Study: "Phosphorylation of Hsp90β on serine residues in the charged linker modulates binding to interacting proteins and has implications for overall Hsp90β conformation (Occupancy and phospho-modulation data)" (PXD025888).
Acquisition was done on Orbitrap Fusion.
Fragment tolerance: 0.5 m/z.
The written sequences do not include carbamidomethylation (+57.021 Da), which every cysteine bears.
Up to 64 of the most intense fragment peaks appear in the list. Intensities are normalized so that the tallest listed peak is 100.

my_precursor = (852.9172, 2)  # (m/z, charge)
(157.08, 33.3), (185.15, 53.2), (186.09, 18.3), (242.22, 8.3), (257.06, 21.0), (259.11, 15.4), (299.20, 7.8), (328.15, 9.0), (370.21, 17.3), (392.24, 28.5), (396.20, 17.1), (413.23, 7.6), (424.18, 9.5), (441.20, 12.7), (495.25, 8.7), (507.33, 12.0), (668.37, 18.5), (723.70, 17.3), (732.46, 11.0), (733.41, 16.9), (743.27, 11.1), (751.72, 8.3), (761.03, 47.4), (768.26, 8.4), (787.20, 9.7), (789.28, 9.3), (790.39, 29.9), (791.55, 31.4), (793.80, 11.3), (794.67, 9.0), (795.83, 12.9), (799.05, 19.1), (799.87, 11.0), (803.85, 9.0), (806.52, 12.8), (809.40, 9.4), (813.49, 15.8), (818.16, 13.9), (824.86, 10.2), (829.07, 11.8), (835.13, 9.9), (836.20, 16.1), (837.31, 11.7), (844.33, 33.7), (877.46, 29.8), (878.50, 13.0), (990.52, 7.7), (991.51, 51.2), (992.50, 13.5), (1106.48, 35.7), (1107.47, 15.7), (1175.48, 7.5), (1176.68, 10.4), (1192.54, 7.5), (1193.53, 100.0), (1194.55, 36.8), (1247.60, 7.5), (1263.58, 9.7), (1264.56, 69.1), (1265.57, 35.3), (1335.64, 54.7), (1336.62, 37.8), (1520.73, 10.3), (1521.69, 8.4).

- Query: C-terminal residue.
  R (arginine).

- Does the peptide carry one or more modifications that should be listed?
  The answer is yes: a heavy SILAC label on K16 and a heavy SILAC label on R17.

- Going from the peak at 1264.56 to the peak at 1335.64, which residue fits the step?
  The spacing comes out at 71.08. That corresponds to alanine (A), residue mass 71.04.

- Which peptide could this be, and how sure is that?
  ALGQAASDNSGPEDAK(+8)R(+10)
Conf.: 99%
Alternatives: -

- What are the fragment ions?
  392.24 y3
507.33 y4
733.41 y6
790.39 y7
877.46 y8
991.51 y9
1106.48 y10
1193.53 y11
1264.56 y12
1335.64 y13
668.37 y13(2+)
732.46 y14(2+)
242.22 b3
370.21 b4
441.20 b5
1175.48 y11-H2O
1247.60 y12-NH3
424.18 b5-NH3
495.25 b6-NH3
157.08 a2
413.23 a5
185.15 y1 or b2
761.03 y15(2+) or b16(2+)
1520.73 y15 or b16
844.33 precursor-H2O(2+)
878.50 y8 isotope
992.50 y9 isotope
1107.47 y10 isotope
1194.55 y11 isotope
1265.57 y12 isotope
1336.62 y13 isotope

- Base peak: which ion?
  m/z 1193.53, ion y11, the last 11 residues (SDNSGPEDAKR), charge 1+.